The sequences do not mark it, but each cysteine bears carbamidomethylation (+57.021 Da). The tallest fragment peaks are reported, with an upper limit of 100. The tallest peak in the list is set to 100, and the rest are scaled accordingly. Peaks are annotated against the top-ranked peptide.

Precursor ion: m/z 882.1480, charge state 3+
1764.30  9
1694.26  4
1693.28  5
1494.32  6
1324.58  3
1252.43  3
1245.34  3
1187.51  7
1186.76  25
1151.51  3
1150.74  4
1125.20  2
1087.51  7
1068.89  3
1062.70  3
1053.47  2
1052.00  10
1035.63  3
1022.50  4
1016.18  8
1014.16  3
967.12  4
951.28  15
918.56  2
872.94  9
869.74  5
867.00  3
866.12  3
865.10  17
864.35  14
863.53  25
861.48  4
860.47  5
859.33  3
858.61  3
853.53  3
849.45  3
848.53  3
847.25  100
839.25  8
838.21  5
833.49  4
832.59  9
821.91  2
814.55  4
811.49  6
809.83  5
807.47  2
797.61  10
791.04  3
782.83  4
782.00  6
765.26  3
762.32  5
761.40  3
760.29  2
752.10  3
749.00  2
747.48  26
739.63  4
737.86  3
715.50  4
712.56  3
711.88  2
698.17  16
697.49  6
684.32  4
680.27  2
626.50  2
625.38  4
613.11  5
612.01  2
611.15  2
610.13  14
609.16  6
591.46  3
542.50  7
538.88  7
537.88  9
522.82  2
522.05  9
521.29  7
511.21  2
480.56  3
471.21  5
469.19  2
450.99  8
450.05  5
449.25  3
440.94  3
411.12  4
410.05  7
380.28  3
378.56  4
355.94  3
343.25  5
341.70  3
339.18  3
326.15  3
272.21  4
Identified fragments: {"471.21": "y4+", "522.05": "b6-NH3+", "613.11": "y6+", "684.32": "y7+", "698.17": "b15++", "747.48": "b16++", "760.29": "y16++", "765.26": "y8-H2O+", "839.25": "y18++", "847.25": "b18++", "951.28": "y10+", "1022.50": "y11+", "1052.00": "b23++", "1053.47": "y22++", "1186.76": "y25++ or b26++", "1324.58": "b14+"}
Shortlist:
1) AVTPAVQAQTSAQAAVQAAPVAAAQAPR: high, 99%
Modifications: none; Theoretical neutral mass: 2643.4093 Da; Share of listed intensity explained: 37%; Cleavages seen: 12 of 27; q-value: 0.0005; Protein's organism: Trichococcus patagoniensis; Stretches of unproven order: A1-V6, Q7-T10, S11-A12, Q13-A14, A19-V21, Q25-R28

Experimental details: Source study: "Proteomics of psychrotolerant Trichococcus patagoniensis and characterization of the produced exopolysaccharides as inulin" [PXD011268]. Taxon: Trichococcus patagoniensis. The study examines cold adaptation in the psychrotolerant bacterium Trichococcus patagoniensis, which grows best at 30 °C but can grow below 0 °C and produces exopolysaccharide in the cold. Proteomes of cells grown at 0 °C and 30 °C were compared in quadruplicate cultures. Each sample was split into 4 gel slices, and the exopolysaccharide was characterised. Experimental condition: strain: DSM 18806T; material: cells; treatment: growth at 30 °C; extract: French press lysate, in-gel tryptic digest; fraction: gel slice a. The digest was prepared with trypsin. Acquisition: CID on LTQ Orbitrap. Fragment tolerance: 0.5 m/z.